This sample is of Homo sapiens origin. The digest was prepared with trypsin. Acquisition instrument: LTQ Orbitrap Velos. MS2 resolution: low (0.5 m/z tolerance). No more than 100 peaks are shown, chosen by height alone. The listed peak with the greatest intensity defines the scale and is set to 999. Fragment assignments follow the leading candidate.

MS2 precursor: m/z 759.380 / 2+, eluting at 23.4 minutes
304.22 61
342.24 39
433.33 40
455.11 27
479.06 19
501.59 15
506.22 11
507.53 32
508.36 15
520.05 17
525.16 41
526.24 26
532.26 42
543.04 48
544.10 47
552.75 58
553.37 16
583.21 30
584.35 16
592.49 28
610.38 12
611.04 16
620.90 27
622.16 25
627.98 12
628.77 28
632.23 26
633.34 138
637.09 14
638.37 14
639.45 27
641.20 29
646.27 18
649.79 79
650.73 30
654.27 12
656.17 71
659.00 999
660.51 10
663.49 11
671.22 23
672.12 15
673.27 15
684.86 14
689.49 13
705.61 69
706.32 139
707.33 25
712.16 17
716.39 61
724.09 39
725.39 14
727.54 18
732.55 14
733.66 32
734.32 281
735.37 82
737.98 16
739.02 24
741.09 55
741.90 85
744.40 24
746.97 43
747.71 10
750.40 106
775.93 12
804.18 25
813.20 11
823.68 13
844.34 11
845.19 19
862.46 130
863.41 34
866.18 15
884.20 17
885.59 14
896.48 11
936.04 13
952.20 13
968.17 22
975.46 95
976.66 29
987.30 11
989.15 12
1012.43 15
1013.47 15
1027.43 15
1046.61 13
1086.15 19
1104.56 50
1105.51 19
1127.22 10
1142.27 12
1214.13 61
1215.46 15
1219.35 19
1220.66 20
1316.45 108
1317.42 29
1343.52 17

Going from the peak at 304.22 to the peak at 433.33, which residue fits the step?
Observed 129.11, residue mass 129.04, matched to glutamate (E).

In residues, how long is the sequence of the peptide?
13 amino acid residues.

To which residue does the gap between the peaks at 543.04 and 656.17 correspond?
The peaks are 113.13 apart, matching leucine or isoleucine (L/I) with residue mass 113.08.

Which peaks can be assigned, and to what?
y2 304.22, y3 433.33, b5-H2O 525.16, y4 532.26, b5 543.04, y9++ 552.75, y5 633.34, b6 656.17, y11++ 659.00, y6-H2O 716.39, y6 734.32, y6 iso1 735.37, precursor-H2O++ 750.40, y7 862.46, y7 iso1 863.41, y8 975.46, y9 1104.56, y9 iso1 1105.51, y11 1316.45, y11 iso1 1317.42

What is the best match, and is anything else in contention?
  SNPDELKTTVEER 99%

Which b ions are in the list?
b5 and b6.